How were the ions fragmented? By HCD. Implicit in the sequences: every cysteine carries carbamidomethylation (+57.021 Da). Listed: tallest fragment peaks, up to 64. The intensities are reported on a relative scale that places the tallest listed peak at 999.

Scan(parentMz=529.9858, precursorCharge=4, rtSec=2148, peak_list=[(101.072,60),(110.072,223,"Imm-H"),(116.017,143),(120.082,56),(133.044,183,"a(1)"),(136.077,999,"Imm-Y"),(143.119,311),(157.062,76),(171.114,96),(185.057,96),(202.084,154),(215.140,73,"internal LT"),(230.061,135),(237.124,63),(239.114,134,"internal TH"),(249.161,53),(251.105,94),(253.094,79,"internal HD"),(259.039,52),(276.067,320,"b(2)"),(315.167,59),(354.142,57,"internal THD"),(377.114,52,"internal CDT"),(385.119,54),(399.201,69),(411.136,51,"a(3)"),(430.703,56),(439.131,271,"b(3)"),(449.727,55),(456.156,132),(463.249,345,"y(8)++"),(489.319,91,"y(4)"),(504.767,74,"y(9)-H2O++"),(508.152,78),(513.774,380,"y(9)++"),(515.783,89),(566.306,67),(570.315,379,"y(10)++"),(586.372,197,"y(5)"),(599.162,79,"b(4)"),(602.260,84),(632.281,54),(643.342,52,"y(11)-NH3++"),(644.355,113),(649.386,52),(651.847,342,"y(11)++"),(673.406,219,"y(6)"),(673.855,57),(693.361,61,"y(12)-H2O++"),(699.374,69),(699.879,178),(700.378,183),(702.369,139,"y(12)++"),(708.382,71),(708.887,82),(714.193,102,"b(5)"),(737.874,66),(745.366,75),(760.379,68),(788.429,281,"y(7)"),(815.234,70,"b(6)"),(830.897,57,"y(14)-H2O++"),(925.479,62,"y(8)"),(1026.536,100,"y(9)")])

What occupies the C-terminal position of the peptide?
K (lysine).

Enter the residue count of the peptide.
The peptide is 17 residues long.

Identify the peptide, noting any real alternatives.
CDYCDTYLTHDSPSVRK [high, 99%]

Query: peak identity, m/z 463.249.
The ion y(8)++ accounts for m/z 463.249: the last 8 residues (HDSPSVRK), charge 2+.

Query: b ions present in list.
b2, b3, b4, b5 and b6.

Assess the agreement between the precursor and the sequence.
A theoretical m/z of 529.9820 puts the error at +7.1 ppm.